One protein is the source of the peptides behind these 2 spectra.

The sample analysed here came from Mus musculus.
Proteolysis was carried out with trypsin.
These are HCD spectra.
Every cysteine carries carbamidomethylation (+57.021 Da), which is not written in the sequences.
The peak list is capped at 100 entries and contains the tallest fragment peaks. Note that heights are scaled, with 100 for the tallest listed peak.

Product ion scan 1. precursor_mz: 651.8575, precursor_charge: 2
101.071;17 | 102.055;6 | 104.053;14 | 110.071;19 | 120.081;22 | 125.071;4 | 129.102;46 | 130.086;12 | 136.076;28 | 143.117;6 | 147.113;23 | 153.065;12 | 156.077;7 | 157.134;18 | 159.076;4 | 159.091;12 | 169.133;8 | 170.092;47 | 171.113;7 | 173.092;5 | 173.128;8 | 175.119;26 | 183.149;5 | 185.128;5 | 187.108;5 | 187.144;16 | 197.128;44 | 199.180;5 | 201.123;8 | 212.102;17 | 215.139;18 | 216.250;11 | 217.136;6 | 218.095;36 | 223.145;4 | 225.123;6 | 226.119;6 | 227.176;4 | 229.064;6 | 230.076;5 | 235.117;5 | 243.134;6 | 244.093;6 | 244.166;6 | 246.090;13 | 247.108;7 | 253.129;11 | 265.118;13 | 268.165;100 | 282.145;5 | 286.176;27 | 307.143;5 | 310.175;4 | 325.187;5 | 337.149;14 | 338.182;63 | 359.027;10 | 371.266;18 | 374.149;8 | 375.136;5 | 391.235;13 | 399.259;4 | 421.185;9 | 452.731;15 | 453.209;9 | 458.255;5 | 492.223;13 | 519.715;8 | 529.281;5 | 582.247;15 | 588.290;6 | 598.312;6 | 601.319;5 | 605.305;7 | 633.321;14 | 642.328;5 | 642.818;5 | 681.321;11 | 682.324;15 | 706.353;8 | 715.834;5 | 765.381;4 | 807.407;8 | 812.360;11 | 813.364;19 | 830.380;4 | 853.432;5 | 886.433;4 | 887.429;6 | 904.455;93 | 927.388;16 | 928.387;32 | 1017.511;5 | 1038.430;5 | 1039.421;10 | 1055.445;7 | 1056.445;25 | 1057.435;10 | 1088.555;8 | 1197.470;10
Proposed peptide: LTAIPTTIANCK
Estimated confidence: 99%
Ions assigned: 129.102 is y1-H2O+ | 130.086 is y1-NH3+ | 147.113 is y1+ | 187.144 is a2+ | 197.128 is b2-H2O+ | 215.139 is b2+ | 268.165 is b3-H2O+ | 286.176 is b3+ | 307.143 is y2+ | 371.266 is a4+ | 399.259 is b4+ | 421.185 is y3+ | 452.731 is y8++ | 492.223 is y4+ | 605.305 is y5+ | 706.353 is y6+ | 807.407 is y7+ | 887.429 is y8-NH3+ | 904.455 is y8+
Likely interfering peptide: NMQDMVEDYR (2+), giving 175.119 is y1+ | 246.090 is b2+ | 338.182 is y2+ | 374.149 is b3+ | 453.209 is y3+ | 582.247 is y4+ | 681.321 is y5+ | 812.360 is y6+ | 927.388 is y7+ | 1055.445 is y8+

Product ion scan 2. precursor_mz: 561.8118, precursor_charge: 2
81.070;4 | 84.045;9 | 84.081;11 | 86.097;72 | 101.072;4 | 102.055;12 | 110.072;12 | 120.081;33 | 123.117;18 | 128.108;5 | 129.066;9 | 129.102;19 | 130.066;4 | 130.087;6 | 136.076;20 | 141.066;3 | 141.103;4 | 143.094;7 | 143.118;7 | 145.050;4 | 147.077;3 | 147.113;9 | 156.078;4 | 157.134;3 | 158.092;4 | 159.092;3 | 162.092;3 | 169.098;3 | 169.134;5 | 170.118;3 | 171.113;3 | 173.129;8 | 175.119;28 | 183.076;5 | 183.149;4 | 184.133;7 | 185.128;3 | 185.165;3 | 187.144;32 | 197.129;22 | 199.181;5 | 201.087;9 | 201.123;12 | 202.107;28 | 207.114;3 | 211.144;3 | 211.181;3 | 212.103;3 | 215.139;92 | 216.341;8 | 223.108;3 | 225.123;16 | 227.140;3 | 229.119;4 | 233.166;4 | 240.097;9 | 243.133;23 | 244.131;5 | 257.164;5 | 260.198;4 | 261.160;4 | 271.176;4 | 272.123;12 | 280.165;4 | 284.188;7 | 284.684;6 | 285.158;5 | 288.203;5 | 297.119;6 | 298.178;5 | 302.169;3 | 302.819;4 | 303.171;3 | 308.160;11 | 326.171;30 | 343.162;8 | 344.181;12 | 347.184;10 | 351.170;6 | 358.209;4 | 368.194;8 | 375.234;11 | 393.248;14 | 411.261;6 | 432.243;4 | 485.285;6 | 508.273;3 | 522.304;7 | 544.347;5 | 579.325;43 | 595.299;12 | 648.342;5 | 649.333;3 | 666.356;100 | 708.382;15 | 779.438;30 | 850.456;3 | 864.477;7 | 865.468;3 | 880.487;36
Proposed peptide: ELTLSGFSLR
Estimated confidence: 99%
Ions assigned: 84.045 is Imm-E-H2O | 86.097 is Imm-L/I | 102.055 is a1+ | 120.081 is Imm-F | 158.092 is y1-NH3+ | 173.129 is int(LS-CO) | 175.119 is y1+ | 201.123 is int(LS) | 215.139 is a2+ | 225.123 is b2-H2O+ | 243.133 is b2+ | 271.176 is y2-NH3+ | 288.203 is y2+ | 302.169 is int(TLS) | 326.171 is b3-H2O+ | 344.181 is b3+ | 358.209 is y3-NH3+ | 375.234 is y3+ | 522.304 is y4+ | 579.325 is y5+ | 648.342 is y6-H2O+ | 649.333 is y6-NH3+ | 666.356 is y6+ | 779.438 is y7+ | 880.487 is y8+

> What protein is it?
PH domain leucine-rich repeat-containing protein phosphatase 2 (Phlpp2, Q8BXA7).

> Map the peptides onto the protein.
ELTLSGFSLR (471-480), LTAIPTTIANCK (677-688).

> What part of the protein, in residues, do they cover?
Coverage by residue: 22 of 1320 (2%).